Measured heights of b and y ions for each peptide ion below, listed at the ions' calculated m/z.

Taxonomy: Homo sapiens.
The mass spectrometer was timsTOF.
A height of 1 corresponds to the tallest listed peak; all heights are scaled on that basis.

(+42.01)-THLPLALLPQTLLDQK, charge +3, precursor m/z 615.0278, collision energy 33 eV
pic 275.171 / 0.44 <y2>;
pic 281.124 / 0.18 <b2>;
pic 338.195 / 0.31 <b6 2+>;
pic 359.211 / 0.78 <y6 2+>;
pic 390.198 / 0.72 <y3>;
pic 394.208 / 1.00 <b3>;
pic 423.240 / 0.49 <y7 2+>;
pic 471.766 / 0.42 <y8 2+>;
pic 491.261 / 0.33 <b4>;
pic 503.282 / 0.49 <y4>;
pic 528.308 / 0.65 <y9 2+>;
pic 604.345 / 0.22 <b5>;
pic 614.358 / 0.55 <b11 2+>;
pic 616.366 / 0.43 <y5>;
pic 675.382 / 0.82 <b6>;
pic 717.414 / 0.41 <y6>;
pic 788.466 / 0.81 <b7>;
pic 845.473 / 0.48 <y7>;
pic 901.551 / 0.41 <b8>;
pic 942.525 / 0.56 <y8>;
pic 1055.609 / 0.21 <y9>;
pic 1168.694 / 0.41 <y10>

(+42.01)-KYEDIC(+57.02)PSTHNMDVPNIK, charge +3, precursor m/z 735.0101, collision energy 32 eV
pic 260.197 / 0.45 <y2>;
pic 374.240 / 0.33 <y3>;
pic 463.219 / 0.57 <b3>;
pic 471.293 / 0.36 <y4>;
pic 518.226 / 0.48 <b8 2+>;
pic 570.361 / 0.39 <y5>;
pic 578.246 / 0.46 <b4>;
pic 584.793 / 0.52 <y10 2+>;
pic 628.309 / 1.00 <y11 2+>;
pic 637.280 / 0.77 <b10 2+>;
pic 676.835 / 0.21 <y12 2+>;
pic 685.388 / 0.30 <y6>;
pic 691.330 / 0.29 <b5>;
pic 756.850 / 0.76 <y13 2+>;
pic 759.821 / 0.39 <b12 2+>;
pic 813.392 / 0.81 <y14 2+>;
pic 816.428 / 0.37 <y7>;
pic 817.335 / 0.29 <b13 2+>;
pic 851.360 / 0.29 <b6>;
pic 866.869 / 0.29 <b14 2+>;
pic 870.906 / 0.88 <y15 2+>;
pic 915.395 / 0.35 <b15 2+>;
pic 930.471 / 0.24 <y8>;
pic 935.427 / 0.96 <y16 2+>;
pic 972.417 / 0.52 <b16 2+>;
pic 1016.959 / 0.71 <y17 2+>;
pic 1255.610 / 0.23 <y11>;
pic 1352.663 / 0.35 <y12>

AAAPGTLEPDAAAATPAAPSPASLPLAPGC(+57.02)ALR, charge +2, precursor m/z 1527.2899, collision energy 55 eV
pic 576.292 / 0.53 <y5>;
pic 582.325 / 0.62 <b7>;
pic 673.345 / 0.97 <y6>;
pic 711.367 / 1.00 <b8>;
pic 744.382 / 0.42 <y7>;
pic 954.519 / 0.62 <y9>;
pic 1067.603 / 0.39 <y10>;
pic 1136.558 / 0.47 <b13>;
pic 1207.595 / 0.54 <b14>;
pic 1308.643 / 0.41 <b15>;
pic 1322.725 / 0.41 <y13>;
pic 1506.810 / 0.50 <y15>;
pic 1547.770 / 0.45 <b18>

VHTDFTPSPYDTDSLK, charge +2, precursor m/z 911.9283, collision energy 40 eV
pic 237.135 / 0.58 <b2>;
pic 338.182 / 0.32 <b3>;
pic 347.229 / 1.00 <y3>;
pic 453.209 / 0.27 <b4>;
pic 563.304 / 0.35 <y5>;
pic 600.278 / 0.42 <b5>;
pic 678.330 / 0.35 <y6>;
pic 701.325 / 0.55 <b6>;
pic 1122.531 / 0.23 <y10>;
pic 1485.674 / 0.39 <y13>;
pic 1586.722 / 0.39 <y14>

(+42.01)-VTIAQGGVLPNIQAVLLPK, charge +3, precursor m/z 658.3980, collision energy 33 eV
pic 244.166 / 0.71 <y2>;
pic 285.205 / 0.76 <y5 2+>;
pic 356.218 / 0.40 <b3>;
pic 357.250 / 0.24 <y3>;
pic 427.255 / 0.53 <b4>;
pic 441.295 / 0.65 <y8 2+>;
pic 498.316 / 0.66 <y9 2+>;
pic 546.842 / 0.85 <y10 2+>;
pic 555.314 / 0.47 <b5>;
pic 569.402 / 0.47 <y5>;
pic 603.384 / 0.38 <y11 2+>;
pic 612.335 / 0.47 <b6>;
pic 640.439 / 0.67 <y6>;
pic 669.357 / 0.51 <b7>;
pic 768.425 / 0.38 <b8>;
pic 768.498 / 0.52 <y7>;
pic 809.488 / 0.24 <y16 2+>;
pic 881.509 / 0.59 <b9>;
pic 881.582 / 0.39 <y8>;
pic 978.562 / 0.63 <b10>;
pic 995.625 / 0.39 <y9>;
pic 1092.678 / 1.00 <y10>;
pic 1205.762 / 0.38 <y11>